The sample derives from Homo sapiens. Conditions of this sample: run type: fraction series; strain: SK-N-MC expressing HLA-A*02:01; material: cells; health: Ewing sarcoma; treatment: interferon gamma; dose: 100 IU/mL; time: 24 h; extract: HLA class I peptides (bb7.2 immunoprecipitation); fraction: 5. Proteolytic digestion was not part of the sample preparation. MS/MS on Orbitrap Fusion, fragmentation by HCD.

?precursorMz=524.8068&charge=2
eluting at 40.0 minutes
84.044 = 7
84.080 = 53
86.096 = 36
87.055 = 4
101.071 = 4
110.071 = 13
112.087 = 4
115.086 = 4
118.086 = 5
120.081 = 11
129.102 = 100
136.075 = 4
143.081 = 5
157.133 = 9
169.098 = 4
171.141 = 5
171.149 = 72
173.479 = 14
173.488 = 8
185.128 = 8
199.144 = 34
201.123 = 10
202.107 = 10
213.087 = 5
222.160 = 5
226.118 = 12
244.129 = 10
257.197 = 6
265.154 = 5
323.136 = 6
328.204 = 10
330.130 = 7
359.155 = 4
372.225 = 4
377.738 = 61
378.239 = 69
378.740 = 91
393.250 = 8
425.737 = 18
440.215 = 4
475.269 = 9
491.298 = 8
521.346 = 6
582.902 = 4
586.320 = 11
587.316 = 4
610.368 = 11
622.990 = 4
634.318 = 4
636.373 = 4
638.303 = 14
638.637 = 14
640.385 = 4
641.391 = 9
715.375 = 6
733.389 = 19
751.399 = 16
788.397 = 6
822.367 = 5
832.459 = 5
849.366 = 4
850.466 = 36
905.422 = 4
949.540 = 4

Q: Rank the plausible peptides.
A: VVVDDKKFV, probability 0.99

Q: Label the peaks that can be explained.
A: 84.080 imm K-NH3, 118.086 y1, 120.081 imm F, 171.149 a2, 199.144 b2, 265.154 y2, 330.130 internal VDD, 359.155 internal DDK, 372.225 internal DKK, 393.250 y3, 425.737 y7^2+, 475.269 y8^2+, 521.346 y4, 636.373 y5, 733.389 y6-H2O, 751.399 y6, 832.459 y7-H2O, 850.466 y7, 949.540 y8

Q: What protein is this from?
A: DNA (cytosine-5)-methyltransferase 1 (DNMT1, P26358), residues 1343 to 1351.

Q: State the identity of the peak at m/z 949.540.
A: It is y8 at m/z 949.540: the last 8 residues (VVDDKKFV), charge 1+.